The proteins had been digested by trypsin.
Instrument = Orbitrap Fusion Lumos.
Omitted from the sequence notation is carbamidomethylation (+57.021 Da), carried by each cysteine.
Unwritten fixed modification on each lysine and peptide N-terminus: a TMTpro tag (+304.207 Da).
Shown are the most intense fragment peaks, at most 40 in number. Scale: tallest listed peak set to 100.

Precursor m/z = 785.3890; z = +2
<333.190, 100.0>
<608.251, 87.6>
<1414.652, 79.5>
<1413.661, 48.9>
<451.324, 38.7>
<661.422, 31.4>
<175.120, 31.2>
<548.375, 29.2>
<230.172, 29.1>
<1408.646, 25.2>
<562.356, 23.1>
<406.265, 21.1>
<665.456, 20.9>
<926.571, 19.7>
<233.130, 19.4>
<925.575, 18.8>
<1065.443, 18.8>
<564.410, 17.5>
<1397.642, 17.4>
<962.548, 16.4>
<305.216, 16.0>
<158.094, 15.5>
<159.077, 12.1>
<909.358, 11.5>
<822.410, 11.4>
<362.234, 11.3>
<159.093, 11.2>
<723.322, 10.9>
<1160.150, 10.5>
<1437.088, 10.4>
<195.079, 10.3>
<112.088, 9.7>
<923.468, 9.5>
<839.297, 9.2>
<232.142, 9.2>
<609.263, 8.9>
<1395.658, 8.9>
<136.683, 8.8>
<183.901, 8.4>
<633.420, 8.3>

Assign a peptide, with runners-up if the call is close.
{"TVGVWDCDTGR": 0.99}

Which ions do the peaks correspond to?
112.09: imm R-NH3, 158.09: y1-NH3, 159.08: int TG, 159.09: imm W, 175.12: y1, 232.14: y2, 305.22: whole tag, 333.19: y3, 406.27: b1, 562.36: b3, 608.25: y5, 661.42: b4, 909.36: y7, 1065.44: y9, 1395.66: b10

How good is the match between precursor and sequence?
The m/z calculates to 785.3862, so the error is +3.6 ppm.

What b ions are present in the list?
b1, b3, b4 and b10.

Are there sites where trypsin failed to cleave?
No.